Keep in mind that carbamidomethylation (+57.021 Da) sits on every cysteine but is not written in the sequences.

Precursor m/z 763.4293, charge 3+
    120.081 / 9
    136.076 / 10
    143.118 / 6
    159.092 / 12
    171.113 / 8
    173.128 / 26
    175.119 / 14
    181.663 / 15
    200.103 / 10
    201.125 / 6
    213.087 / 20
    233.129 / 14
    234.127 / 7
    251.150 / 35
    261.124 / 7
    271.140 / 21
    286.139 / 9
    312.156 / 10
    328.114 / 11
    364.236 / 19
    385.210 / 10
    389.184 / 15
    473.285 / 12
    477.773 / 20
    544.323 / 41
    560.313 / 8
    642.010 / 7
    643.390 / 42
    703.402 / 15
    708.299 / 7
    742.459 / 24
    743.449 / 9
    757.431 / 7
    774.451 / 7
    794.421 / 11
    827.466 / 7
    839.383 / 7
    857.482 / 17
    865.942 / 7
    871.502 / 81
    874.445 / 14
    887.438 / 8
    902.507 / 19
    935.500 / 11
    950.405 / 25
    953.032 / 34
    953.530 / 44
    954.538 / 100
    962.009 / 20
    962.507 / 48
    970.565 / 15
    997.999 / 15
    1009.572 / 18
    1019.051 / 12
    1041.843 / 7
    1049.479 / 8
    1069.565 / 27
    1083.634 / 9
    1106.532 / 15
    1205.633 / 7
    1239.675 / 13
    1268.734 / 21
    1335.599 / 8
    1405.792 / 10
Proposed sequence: AAQITGEVLHGQIVPTLANISR
Match probability: 99%
Modified residues: none
Formula: C100H170N30O31
Monoisotopic mass: 2287.2648 Da
Share of listed intensity explained: 29%
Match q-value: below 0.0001
Protein: Universal stress protein Rv1996 (Rv1996, P9WLP1)
Residues: 99-120
Organism: Mycobacterium tuberculosis
Precursor neutral mass: 2287.266 Da
Assignments: y8 = 871.50 | y9-NH3 = 953.53 | y18²⁺ = 953.03 | y12 = 1268.73 | b3 = 271.14 | y17²⁺ = 902.51 | y19²⁺ = 1009.57 | y13²⁺ = 703.40 | y9 = 970.57 | y1 = 175.12 | y13 = 1405.79 | GEV internal = 286.14 | y5 = 560.31 | y7 = 774.45 | b12 = 1205.63 | precursor-H2O³⁺ = 757.43
Likely interfering peptide: LGGEM[Oxidation]FGGGQVGLDPDVVAQVAR (3+, m/z 763.38): b2 = 171.11 | y4 = 473.29 | y5 = 544.32 | y6 = 643.39 | b7 = 708.30 | y7 = 742.46 | y8 = 857.48 | b10 = 950.41 | y9 = 954.54 | b11 = 1049.48 | y10 = 1069.57 | y12 = 1239.68

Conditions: Origin (species): Mycobacterium tuberculosis H37Rv. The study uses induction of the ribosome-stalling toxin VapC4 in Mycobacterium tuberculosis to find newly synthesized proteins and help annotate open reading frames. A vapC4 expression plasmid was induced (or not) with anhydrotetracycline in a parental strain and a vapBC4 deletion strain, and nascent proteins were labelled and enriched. Protease: trypsin. Instrument of acquisition: Orbitrap Eclipse.